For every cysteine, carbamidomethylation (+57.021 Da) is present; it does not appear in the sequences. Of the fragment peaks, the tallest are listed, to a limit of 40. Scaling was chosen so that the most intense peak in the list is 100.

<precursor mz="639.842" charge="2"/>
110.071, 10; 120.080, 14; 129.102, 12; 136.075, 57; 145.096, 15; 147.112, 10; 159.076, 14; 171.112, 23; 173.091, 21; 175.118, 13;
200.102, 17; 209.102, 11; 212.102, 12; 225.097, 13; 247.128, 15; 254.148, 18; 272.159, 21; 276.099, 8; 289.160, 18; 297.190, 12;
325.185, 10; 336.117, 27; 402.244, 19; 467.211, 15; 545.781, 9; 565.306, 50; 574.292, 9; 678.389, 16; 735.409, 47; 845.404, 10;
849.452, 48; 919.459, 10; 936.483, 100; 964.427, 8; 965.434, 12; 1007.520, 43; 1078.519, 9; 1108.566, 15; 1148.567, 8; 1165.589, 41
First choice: IGTASNGLYINR [confident]
PTMs: none; Bond coverage: 11 of 11; Protein: Uncharacterized protein LOC116306046 (LOC116306046, A0A6P8IXN9); Observed mass: 1277.669 Da
Peak annotations: immonium Y 136.075; internal-TA-CO 145.096; internal-GT 159.076; b2 171.112; internal-TA 173.091; y1 175.118; b3-H2O 254.148; b3 272.159; y2 289.160; b4-H2O 325.185; y3 402.244; y10-H2O++ 545.781; y4 565.306; y11-H2O++ 574.292; y5 678.389; y6 735.409; y7 849.452; y8-NH3 919.459; y8 936.483; y9 1007.520; y10 1108.566; y11-NH3 1148.567; y11 1165.589

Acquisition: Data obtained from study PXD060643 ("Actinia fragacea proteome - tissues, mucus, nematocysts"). The biological material was derived from Actinia fragacea. Sample conditions: extract: SDT buffer protein extract, trypsin digest. Enzyme used for proteolysis: trypsin. Mass spectrometer Q Exactive HF, fragmentation HCD.